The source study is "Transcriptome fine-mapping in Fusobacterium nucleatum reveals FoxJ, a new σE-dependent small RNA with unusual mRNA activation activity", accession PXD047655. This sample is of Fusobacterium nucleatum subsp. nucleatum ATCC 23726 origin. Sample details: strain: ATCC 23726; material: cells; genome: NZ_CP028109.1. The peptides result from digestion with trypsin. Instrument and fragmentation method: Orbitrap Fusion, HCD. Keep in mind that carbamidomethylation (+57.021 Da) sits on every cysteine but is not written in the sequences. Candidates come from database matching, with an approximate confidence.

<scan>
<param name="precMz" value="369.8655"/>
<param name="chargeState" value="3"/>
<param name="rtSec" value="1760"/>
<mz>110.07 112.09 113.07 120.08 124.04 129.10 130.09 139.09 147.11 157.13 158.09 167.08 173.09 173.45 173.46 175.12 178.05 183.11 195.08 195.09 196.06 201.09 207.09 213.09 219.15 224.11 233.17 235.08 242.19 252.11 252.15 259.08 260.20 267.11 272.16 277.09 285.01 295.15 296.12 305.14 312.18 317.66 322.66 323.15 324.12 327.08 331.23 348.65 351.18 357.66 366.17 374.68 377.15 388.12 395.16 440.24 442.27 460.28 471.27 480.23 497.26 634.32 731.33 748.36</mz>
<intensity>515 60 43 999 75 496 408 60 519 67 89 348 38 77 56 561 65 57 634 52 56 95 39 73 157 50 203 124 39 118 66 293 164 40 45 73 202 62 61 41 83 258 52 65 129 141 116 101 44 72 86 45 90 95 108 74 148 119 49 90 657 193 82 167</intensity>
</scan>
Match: VFLNHGQHR (prob. 99%)
Modified residues: none; Elemental formula: C49H74N18O12; Bonds covered: 6 of 8; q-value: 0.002; From protein: 2-hydroxyglutaryl-CoA dehydratase D-component (hgdB, D5RC19); Protein positions: 122-130; Taxon: Fusobacterium nucleatum; Neutral mass: 1106.575 Da; Specificity: one end was not made by the enzyme; Order not shown by the fragments: V1-L3
Labelled peaks:
  110.07 imm H
  112.09 imm R-NH3
  120.08 imm F
  158.09 y1-NH3
  175.12 y1
  195.09 int HG
  219.15 a2
  224.11 int NH-CO
  252.11 int NH
  295.15 y2-NH3
  312.18 y2
  317.66 y5++
  323.15 int HGQ
  366.17 y6-NH3++
  374.68 y6++
  440.24 y3
  480.23 y4-NH3
  497.26 y4
  634.32 y5
  731.33 y6-NH3
  748.36 y6